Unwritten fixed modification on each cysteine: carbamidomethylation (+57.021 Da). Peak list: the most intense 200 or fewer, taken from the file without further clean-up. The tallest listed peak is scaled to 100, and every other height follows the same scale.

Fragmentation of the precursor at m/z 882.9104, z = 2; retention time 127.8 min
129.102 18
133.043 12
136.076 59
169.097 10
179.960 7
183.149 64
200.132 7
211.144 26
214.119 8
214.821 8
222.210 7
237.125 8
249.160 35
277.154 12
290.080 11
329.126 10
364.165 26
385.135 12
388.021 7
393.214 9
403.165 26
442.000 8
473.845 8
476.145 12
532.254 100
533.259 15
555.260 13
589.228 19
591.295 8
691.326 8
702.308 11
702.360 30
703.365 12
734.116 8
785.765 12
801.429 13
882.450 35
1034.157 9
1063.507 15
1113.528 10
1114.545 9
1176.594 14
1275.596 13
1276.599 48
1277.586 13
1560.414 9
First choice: ADCEILMMVGLPACGK
P(correct): 90%
Other candidates: nothing close
Elemental formula: C73H125N19O23S4; Precursor error: -0.9 ppm; Cleavages seen: 7 of 15; Source protein: Heteroous nuclear ribonucleoprotein U like 1 (HNRNPUL1, A0A671XLI7); Position in protein: 487-502; Species: Sparus aurata; Observed mass: 1763.806 Da
Ions assigned: y1-H2O 129.102, immonium C(cam) 133.043, int PAC 329.126, y3 364.165, int CEI 403.165, b4 476.145, y5 532.254, y5 isotope 533.259, b5 589.228, b6 702.308, y7 702.360, y7 isotope 703.365, y8 801.429, y10 1063.507, y11 1176.594

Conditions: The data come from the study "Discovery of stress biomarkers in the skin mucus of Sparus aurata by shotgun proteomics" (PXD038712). Sample from Sparus aurata. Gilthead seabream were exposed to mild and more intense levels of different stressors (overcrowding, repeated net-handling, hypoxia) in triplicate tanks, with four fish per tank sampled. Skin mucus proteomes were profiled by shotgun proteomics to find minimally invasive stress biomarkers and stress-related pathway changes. Conditions of this sample: material: skin mucus; treatment: hypoxia. Proteins were subjected to digestion with trypsin. Acquired on Q Exactive.